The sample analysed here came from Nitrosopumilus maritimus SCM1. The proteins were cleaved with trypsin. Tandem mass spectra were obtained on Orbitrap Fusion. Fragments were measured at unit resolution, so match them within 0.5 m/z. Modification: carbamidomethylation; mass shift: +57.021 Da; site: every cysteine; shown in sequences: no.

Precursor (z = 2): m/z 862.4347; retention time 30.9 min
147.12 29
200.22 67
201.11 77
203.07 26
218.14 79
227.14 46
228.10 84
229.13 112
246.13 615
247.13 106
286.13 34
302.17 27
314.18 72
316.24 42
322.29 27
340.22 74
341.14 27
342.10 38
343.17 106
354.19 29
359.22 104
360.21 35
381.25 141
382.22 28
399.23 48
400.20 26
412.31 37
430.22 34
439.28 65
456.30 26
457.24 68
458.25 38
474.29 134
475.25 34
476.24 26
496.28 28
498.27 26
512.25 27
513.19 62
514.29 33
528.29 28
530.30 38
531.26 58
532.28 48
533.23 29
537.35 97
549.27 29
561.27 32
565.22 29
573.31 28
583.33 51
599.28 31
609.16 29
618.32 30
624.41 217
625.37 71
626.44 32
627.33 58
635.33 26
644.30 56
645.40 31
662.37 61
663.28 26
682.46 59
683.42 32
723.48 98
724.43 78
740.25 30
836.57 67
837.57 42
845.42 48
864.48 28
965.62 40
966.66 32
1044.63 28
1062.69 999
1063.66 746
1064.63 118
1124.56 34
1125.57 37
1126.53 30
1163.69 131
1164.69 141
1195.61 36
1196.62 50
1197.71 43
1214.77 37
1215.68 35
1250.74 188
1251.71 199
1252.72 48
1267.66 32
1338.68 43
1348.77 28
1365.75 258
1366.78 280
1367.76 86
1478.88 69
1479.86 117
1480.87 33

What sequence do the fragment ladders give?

Precursor m/z 862.4347 at 2+ works out to 1722.855 Da neutral mass.

y ladder, starting at 19.018 for water plus a proton, read from the C-terminus:
y1 147.12: +128.10 = K/Q
y3 381.25: +234.13 = a gap that may be A + Y, or F + S, or H + P, or M(+15.99) + S (this step gives no order)
y(n) 537.35: +156.10 = a gap that may be R, or G + V (this step gives no order)
y(n) 624.41: +87.06 = S
y(n) 723.48: +99.07 = V
y(n) 836.57: +113.09 = L/I
y(n) 965.62: +129.05 = E
y(n) 1062.69: +97.07 = P
y(n) 1163.69: +101.00 = T
y(n) 1250.74: +87.05 = S
y(n) 1365.75: +115.01 = D
y(n) 1478.88: +113.13 = L/I
Difference between MH+ and the last y ion: 244.98 = a gap that may be M + N (this step gives no order)

b ions: N-terminus first, starting mass one proton (1.007):
b2 246.13: +245.12 = a gap that may be M + N (this step gives no order)
b3 359.22: +113.09 = L/I
b4 474.29: +115.07 = D
b5 561.27: +86.98 = S
b6 662.37: +101.10 = T

Result: <245.12>LDSTPELVS<156.10><234.13>(K/Q), incomplete where a mass is shown. Read L as L or I.

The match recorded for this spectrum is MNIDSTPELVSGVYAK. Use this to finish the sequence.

245.12 = MN (calculated 245.083)
156.10 = GV (calculated 156.090)
234.13 = YA (calculated 234.100)
Its calculated mass is 1722.850 Da, and the precursor gives 1722.855.

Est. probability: 0.99
Ion assignments: 147.12: y1, 200.22: y2-H2O, 228.10: b2-H2O, 229.13: b2-NH3, 246.13: b2, 359.22: b3, 360.21: b3 13C, 381.25: y3, 382.22: y3 13C, 456.30: b4-H2O, 457.24: b4-NH3, 474.29: b4, 475.25: b4 13C, 537.35: y5, 561.27: b5, 624.41: y6, 625.37: y6 13C, 644.30: b6-H2O, 662.37: b6, 663.28: b6 13C, 723.48: y7, 836.57: y8, 837.57: y8 13C, 965.62: y9, 1044.63: y10-H2O, 1062.69: y10, 1063.66: y10 13C, 1163.69: y11, 1250.74: y12, 1348.77: y13-NH3, 1365.75: y13, 1478.88: y14